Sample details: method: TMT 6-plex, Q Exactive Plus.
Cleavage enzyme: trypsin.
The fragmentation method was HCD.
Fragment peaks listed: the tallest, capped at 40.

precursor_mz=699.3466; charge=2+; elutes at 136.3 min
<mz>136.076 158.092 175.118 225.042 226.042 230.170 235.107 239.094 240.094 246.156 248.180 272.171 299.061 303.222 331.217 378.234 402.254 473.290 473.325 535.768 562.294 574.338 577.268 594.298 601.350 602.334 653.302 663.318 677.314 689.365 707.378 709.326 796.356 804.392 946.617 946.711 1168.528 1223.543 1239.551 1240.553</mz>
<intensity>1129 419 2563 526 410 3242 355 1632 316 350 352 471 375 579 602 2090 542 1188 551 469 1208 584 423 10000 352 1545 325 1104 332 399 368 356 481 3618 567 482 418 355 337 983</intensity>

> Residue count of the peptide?
A total of 11 residues.

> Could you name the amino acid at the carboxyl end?
Arginine, written R.

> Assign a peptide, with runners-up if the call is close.
[TMT6plex]-TAAESDYANAR
Match confidence: secure, 99%

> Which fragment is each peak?
594.298 -> y5; 804.392 -> b6; 230.170 -> intact tag; 175.118 -> y1; 602.334 -> b4; 473.290 -> b3; 136.076 -> imm(Y); 331.217 -> b1; 574.338 -> a4; 303.222 -> a1; 402.254 -> b2; 796.356 -> y7; 577.268 -> y5-NH3; 158.092 -> y1-NH3; 689.365 -> b5; 709.326 -> y6; 235.107 -> internal-YA; 246.156 -> y2

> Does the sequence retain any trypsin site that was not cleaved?
No site was missed.

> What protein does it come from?
Cilia- and flagella-associated protein 100 (FAP100, A8I4E9), residues 276 to 286.

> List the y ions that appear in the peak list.
y1, y2, y5, y6 and y7.